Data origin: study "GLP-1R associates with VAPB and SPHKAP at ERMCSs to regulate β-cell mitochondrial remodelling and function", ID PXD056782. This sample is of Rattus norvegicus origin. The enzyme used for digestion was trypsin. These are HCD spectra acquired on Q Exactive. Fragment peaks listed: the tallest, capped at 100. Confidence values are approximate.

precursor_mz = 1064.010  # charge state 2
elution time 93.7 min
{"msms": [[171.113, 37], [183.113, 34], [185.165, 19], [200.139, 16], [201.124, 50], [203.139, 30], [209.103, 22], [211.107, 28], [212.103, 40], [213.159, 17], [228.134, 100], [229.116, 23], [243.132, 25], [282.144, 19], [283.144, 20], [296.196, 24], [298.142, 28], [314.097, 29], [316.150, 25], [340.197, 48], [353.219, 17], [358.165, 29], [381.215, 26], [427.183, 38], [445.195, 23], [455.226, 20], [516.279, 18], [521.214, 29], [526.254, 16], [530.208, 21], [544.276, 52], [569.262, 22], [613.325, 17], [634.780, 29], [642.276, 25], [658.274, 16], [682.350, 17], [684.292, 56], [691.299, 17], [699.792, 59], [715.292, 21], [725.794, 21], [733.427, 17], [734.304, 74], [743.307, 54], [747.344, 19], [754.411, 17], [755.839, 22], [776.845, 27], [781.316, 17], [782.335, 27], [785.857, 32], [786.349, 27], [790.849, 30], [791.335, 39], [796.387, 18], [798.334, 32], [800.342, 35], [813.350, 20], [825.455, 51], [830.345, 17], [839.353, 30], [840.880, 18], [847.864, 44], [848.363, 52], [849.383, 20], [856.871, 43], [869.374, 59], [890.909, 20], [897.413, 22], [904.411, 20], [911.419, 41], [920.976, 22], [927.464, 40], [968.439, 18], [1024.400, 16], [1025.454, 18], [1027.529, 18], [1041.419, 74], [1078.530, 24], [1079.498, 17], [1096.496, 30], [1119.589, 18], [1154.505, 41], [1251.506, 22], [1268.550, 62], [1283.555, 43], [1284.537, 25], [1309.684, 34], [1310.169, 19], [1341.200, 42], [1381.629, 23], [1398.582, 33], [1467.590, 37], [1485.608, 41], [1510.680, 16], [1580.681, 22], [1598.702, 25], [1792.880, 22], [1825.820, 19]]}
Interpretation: LNPNKDNDGGAGDLEDSLVAL [confident]
Chemical formula: C88H143N25O36 | Bond coverage: 14 of 20 | Protein's organism: Rattus norvegicus | Residues whose order the peaks leave open: L1-N2, P3-D6, G12-D13, A20-L21
Fragment annotation:
m/z 203.139: y2
m/z 228.134: b2
m/z 682.350: b6
m/z 796.387: b7
m/z 911.419: b8
m/z 968.439: b9
m/z 1025.454: b10
m/z 1096.496: b11
m/z 1268.550: b13
m/z 634.780: b13^2+
m/z 1381.629: b14
m/z 1510.680: b15
m/z 755.839: b15^2+
m/z 813.350: b16^2+
m/z 856.871: b17^2+
m/z 1825.820: b18
m/z 211.107: b2-NH3
m/z 1251.506: b13-NH3
m/z 847.864: b17-H2O^2+
m/z 848.363: b17-NH3^2+
m/z 904.411: b18-H2O^2+
m/z 200.139: a2
m/z 316.150: int. DSL
m/z 340.197: int. PNK
m/z 455.226: int. PNKD
m/z 569.262: int. PNKDN
m/z 684.292: int. PNKDND